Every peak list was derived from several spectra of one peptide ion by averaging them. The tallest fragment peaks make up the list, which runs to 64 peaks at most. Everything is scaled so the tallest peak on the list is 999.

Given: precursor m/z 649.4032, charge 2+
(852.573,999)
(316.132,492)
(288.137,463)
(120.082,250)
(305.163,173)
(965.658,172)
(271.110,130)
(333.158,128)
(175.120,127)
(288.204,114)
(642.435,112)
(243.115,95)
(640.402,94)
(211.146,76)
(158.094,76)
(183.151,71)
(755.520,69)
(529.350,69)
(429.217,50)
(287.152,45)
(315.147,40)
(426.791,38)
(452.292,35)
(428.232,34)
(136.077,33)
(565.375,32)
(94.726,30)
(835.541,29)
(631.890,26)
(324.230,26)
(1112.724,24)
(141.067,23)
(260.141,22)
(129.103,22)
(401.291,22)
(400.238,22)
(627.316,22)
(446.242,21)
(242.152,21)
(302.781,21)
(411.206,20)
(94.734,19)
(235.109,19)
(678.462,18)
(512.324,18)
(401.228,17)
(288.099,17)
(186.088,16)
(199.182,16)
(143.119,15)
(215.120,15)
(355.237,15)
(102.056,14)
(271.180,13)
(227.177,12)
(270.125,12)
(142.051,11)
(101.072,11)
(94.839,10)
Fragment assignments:
Q immonium	101.072
F immonium	120.082
a1	158.094
y1	175.120
int(LP-28)	183.151
b1	186.088
int(LI-28)	199.182
int(LP)	211.146
int(LI)	227.177
int(IQ)	242.152
y2-17	271.180
y2	288.204
a2	305.163
b2-18	315.147
b2-17	316.132
int(LPL)	324.230
b2	333.158
int(LIQ)	355.237
y3	401.291
y7(2+)	426.791
b3-18	428.232
b3-17	429.217
b3	446.242
int(PLIQ)	452.292
y4-17	512.324
y4	529.350
int(PLIQL)	565.375
precursor-18(2+)	640.402
y5	642.435
int(PLIQLL)	678.462
y6	755.520
y7-17	835.541
y7	852.573
y8	965.658
y9	1112.724
Assignment: [Carbamidomethyl]-QFLPLIQLLR - very high
PTMs: carbamidomethylation on the N-terminus | Chemical formula: C62H104N16O14 | Calculated monoisotopic mass: 1296.7918 Da | Matched intensity: 76%

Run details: Species sampled: Escherichia coli. Peptide fragmentation: HCD.